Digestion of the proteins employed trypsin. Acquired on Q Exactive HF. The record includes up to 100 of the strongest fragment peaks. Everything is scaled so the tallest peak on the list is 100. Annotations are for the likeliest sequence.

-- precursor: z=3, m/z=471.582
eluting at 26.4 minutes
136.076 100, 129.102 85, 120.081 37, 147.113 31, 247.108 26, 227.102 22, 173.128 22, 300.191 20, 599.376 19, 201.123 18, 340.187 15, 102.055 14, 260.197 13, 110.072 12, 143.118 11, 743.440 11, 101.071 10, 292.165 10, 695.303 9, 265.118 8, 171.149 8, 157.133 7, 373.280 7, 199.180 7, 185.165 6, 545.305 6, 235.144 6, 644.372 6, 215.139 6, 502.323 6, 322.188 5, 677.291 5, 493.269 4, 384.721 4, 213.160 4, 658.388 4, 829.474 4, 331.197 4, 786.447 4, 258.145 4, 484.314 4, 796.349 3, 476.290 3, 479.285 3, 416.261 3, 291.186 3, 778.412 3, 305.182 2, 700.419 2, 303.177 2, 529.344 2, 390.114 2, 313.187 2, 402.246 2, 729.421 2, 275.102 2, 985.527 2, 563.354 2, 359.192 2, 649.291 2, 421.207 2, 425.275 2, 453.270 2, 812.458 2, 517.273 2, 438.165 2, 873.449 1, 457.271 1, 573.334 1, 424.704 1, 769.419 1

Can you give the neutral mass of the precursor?
1411.724 Da [(m/z − 1.00728) × 3].

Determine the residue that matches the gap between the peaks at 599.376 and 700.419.
With a residue mass of 101.048, threonine (T) matches the gap of 101.043.

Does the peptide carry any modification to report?
No modifications to list.

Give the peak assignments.
102.055: a1, 129.102: y1-18, 136.076: imm Y, 147.113: y1, 260.197: y2, 265.118: a2, 275.102: b2-18, 291.186: y5-18^2, 300.191: y5^2, 340.187: int. PEI, 359.192: int. KET, 373.280: y3, 421.207: int. YKE, 438.165: b3-18, 453.270: int. PEIL, 479.285: y8^2, 484.314: y4-18, 502.323: y4, 599.376: y5, 695.303: b5-18, 700.419: y6, 796.349: b6-18, 829.474: y7

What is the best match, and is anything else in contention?
EYYKETPEILK
Assignment confidence: 99%

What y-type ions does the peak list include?
y1, y2, y3, y4, y5, y6, y7 and y8.